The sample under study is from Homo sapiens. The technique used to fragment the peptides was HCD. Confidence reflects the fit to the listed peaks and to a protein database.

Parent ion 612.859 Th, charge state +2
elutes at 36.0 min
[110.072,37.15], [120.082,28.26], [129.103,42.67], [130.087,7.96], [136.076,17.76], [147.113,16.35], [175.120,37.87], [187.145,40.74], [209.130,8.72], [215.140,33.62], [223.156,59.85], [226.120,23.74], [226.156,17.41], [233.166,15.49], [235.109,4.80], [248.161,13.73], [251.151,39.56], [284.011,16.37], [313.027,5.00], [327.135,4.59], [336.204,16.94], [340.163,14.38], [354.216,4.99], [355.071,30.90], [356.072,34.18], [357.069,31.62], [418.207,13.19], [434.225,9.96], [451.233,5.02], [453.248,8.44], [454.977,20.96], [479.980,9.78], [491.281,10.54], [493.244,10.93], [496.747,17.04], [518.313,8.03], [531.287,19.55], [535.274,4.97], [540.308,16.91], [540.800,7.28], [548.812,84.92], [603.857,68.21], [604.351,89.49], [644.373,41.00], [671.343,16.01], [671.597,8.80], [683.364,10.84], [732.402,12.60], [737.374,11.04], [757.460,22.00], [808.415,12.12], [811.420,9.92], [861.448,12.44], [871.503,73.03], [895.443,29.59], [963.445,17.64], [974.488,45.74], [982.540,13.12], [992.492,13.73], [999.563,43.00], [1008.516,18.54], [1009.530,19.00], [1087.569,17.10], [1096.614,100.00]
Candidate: KPQNLLINER
Match probability: 99%
Modified residues: none
Formula: C53H93N17O16
Calculated mass: 1223.6986 Da
Residues whose order the peaks leave open: N8-E9
Ions assigned: y1 at 175.120, b2-NH3 at 209.130, int. PQ at 226.120, b2 at 226.156, b3-H2O at 336.204, int. PQN at 340.163, b3 at 354.216, y3 at 418.207, b4-NH3 at 451.233, int. PQNL at 453.248, y8-H2O 2+ at 491.281, y4 at 531.287, y9 2+ at 548.812, p-H2O 2+ at 603.857, p-NH3 2+ at 604.351, y5 at 644.373, y6 at 757.460, y7 at 871.503, y8-NH3 at 982.540, y8 at 999.563, y9 at 1096.614